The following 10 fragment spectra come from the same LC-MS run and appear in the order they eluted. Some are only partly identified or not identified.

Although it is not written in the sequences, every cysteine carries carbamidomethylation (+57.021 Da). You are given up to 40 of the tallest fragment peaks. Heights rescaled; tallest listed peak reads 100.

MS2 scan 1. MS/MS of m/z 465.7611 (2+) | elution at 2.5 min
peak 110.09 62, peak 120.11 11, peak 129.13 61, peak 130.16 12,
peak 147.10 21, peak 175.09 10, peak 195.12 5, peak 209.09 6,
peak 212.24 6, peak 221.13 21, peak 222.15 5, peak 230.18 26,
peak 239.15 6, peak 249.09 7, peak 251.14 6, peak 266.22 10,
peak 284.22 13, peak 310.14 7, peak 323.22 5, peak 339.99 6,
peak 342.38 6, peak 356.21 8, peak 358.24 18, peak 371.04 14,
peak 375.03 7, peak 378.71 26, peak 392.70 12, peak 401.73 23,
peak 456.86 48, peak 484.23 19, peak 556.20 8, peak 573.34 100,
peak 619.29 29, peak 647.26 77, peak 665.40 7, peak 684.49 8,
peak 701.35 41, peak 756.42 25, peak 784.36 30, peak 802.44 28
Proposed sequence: VRDLYHK [possible]; EDLVVDLK [unlikely]
The evidence is split between these peptides.
Annotated peaks for the leading candidate:
ion	m/z
b5	647.26
immonium H	110.09
y1-H2O	129.13
precursor-H2O(2+)	456.86
b6	784.36
a5	619.29
y1	147.10
b4	484.23
b3	371.04
y2	284.22
b6(2+)	392.70
b2-NH3	239.15

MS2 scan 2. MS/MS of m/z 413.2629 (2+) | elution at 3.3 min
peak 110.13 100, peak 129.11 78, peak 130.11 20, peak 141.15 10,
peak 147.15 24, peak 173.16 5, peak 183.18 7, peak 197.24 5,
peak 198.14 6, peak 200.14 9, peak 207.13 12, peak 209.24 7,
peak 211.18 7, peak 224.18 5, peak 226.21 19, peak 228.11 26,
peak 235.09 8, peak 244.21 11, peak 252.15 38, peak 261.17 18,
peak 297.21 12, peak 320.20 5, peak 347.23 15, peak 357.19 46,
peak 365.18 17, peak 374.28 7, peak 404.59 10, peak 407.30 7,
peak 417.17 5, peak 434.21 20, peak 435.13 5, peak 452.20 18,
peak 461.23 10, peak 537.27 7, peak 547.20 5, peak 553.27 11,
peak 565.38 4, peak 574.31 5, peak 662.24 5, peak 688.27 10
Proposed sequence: QPLLLNK [probable]
Modifications: none
Elemental formula: C38H68N10O10
Order not fixed by the main ion series: Q1-P2
Annotated peaks:
ion	m/z
y1-H2O	129.11
y3-NH3	357.19
y1	147.15
b4-H2O	434.21
b2	226.21
b4	452.20
y2	261.17
y4(2+) or y2-NH3	244.21
precursor-H2O(2+)	404.59
b2-NH3	209.24
y3	374.28
a2	198.14
b5	565.38

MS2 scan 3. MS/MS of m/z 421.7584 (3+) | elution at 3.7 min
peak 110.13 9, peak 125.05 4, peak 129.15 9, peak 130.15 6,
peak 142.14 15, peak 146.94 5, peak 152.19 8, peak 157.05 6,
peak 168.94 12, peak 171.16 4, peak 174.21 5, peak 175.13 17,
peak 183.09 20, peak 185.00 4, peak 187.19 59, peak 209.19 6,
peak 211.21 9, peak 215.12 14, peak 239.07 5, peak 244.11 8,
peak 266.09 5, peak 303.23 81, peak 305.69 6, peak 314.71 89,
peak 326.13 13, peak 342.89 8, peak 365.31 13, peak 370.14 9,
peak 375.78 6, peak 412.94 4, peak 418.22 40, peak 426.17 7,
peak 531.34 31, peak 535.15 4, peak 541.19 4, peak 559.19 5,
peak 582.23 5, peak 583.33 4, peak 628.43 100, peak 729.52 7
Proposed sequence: not identified

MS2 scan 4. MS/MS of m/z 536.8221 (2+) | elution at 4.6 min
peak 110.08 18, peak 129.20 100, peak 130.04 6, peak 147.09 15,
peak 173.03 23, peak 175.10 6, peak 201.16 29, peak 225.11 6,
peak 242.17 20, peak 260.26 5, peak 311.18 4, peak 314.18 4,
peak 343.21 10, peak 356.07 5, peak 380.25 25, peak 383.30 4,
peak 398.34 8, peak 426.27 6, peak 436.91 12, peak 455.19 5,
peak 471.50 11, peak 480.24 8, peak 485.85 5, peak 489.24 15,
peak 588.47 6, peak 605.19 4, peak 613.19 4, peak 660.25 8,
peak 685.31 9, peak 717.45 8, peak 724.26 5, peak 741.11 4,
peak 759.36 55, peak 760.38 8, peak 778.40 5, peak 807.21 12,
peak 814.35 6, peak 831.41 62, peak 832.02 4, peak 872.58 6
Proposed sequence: QLTAGTLLQK [unlikely]
Annotated peaks:
ion	m/z
y1-H2O	129.20
y8	831.41
b2	242.17
y1	147.09
b3	343.21
b7	685.31
b2-NH3	225.11

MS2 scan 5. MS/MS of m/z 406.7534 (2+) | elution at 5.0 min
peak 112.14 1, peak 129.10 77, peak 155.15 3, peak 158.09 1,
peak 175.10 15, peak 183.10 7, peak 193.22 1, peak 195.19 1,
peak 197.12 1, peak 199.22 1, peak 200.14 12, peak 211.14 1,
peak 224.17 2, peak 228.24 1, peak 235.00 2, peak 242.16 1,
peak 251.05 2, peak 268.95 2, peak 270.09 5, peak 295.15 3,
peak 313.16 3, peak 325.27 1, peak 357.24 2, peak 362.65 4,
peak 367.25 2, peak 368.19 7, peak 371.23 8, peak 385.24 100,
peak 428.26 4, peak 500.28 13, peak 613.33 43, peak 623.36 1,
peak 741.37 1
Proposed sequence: AKLDPLR [probable]
Modifications: none
Elemental formula: C36H65N11O10
Order not fixed by the main ion series: P5-L6
Annotated peaks:
ion	m/z
y3	385.24
y5	613.33
y1	175.10
y4	500.28
b2	200.14
y6(2+)	371.23
y3-NH3	368.19
b2-NH3	183.10
y2-H2O	270.09
b4	428.26
b3-H2O	295.15
b3	313.16
y3-H2O	367.25

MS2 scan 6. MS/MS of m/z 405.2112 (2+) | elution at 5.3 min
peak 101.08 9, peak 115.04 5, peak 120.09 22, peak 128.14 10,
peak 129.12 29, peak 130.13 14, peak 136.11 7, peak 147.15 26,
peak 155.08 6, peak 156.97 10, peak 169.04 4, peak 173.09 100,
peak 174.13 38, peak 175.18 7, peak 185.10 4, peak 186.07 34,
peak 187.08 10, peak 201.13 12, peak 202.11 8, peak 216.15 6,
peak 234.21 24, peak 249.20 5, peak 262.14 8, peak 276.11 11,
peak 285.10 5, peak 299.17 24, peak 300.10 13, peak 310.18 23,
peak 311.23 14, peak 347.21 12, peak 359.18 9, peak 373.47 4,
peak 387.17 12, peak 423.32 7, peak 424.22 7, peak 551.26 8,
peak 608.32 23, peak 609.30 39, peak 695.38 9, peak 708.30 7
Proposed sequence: NSGGFLSK [probable]
Modifications: none
Elemental formula: C35H56N10O12
Order not fixed by the main ion series: G4-F5
Annotated peaks:
ion	m/z
y1-H2O	129.12
y1	147.15
y2	234.21
b4-NH3	299.17
y6	608.32
immonium F	120.09
y3	347.21
y5(2+)	276.11
y7	695.38
b2	202.11
y5	551.26
y2-H2O	216.15
b2-NH3	185.10

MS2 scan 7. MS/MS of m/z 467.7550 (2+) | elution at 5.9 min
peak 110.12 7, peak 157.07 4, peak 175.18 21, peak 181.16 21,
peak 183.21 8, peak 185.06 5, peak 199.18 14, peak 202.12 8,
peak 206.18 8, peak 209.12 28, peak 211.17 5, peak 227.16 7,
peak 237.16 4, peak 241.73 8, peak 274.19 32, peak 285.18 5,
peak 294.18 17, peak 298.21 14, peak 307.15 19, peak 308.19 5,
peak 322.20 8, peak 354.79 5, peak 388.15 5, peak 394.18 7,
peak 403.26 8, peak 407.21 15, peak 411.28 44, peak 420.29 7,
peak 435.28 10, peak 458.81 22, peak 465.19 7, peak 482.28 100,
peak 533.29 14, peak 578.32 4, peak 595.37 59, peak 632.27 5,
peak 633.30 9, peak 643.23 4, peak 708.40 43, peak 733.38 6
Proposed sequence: SNTVLICK [probable]
Modifications: only the fixed ones
Elemental formula: C39H71N11O13S
Order not fixed by the main ion series: S1-N2, C7-K8
Annotated peaks:
ion	m/z
precursor-H2O(2+)	458.81
y2	307.15
y4	533.29
y3-NH3	403.26
b2	202.12
y3	420.29
y6	733.38
y5	632.27
b3-H2O	285.18
b2-NH3	185.06

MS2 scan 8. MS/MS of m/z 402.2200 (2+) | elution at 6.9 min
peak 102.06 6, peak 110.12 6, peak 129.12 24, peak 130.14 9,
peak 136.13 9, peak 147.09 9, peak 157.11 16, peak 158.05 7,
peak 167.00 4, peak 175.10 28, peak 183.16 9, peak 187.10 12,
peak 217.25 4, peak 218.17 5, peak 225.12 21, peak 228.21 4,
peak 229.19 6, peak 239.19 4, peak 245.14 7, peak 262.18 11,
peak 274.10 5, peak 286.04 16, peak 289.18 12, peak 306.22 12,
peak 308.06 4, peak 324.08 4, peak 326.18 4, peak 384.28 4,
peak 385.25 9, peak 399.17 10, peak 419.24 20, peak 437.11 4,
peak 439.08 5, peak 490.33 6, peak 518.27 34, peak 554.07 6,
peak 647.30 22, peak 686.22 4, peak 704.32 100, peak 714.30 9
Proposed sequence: no reliable match

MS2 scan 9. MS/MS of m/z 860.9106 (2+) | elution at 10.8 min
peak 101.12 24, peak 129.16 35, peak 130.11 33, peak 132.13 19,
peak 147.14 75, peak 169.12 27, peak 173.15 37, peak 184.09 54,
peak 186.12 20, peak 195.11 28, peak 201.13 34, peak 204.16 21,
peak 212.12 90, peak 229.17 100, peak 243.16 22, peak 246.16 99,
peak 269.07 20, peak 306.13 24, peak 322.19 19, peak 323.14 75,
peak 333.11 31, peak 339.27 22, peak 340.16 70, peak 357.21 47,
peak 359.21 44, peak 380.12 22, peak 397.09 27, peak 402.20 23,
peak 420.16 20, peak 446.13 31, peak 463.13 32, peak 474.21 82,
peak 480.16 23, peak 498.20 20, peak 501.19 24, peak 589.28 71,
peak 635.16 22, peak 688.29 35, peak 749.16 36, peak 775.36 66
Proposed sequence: none found

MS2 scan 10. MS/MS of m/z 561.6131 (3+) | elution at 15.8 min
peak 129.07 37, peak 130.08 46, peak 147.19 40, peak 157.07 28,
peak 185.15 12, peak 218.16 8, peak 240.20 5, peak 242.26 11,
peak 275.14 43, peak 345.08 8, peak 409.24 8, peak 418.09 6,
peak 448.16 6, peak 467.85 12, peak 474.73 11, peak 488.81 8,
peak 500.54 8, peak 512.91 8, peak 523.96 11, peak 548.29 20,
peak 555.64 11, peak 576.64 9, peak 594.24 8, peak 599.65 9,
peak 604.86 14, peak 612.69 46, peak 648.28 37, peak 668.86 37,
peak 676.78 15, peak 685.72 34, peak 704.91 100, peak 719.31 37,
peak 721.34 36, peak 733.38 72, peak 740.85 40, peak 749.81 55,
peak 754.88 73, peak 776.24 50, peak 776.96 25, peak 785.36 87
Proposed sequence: unidentified

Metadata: Digestion enzyme: trypsin. The mass spectrometer used for acquisition was Orbitrap Fusion Lumos. Fragment m/z values are accurate only to about 0.5.